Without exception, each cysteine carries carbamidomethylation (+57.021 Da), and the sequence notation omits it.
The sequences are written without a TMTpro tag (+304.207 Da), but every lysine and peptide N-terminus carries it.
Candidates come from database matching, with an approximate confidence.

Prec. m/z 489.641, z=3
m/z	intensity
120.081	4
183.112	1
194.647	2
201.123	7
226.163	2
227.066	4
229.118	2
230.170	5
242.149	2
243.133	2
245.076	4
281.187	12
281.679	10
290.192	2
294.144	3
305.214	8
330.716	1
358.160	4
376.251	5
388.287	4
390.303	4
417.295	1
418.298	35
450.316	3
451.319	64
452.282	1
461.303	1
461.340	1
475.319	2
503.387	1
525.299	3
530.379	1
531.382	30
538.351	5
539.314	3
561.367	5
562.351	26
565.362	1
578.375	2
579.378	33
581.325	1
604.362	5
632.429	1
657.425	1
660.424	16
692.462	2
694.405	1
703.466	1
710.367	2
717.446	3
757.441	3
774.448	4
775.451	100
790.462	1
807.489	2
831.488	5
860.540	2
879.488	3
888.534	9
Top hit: LLEDLQK
Conf.: medium, 65%
Also possible: LLEDIQK (very low, 20%); other (very low, 15%)
Ion assignments, assuming the first:
775.451  b(4)
451.319  y(1)
418.298  b(1)
579.378  y(2)
531.382  b(2)
562.351  y(2)-NH3
660.424  b(3)
281.679  y(2)-NH3++
888.534  b(5)
305.214  intact tag
201.123  internal-DL-CO
561.367  y(2)-H2O
390.303  a(1)
245.076  internal-ED
227.066  internal-ED-H2O
358.160  internal-LED
757.441  b(4)-H2O
226.163  y(1)++
229.118  internal-DL
692.462  y(3)
290.192  y(2)++
860.540  a(5)
242.149  internal-LQ
243.133  internal-LE
807.489  y(4)
632.429  a(3)
503.387  a(2)
790.462  y(4)-NH3

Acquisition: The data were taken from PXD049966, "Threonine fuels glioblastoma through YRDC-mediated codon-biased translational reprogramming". Source species: Homo sapiens. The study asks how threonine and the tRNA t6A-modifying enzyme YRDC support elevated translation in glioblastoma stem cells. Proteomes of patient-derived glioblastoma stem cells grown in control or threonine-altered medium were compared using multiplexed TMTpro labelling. The sample: strain: GSC456; material: glioblastoma stem cells; health: glioblastoma; fraction: 04. Digestion of the proteins employed trypsin. The mass spectrometer used was Orbitrap Fusion Lumos, with HCD as the fragmentation method.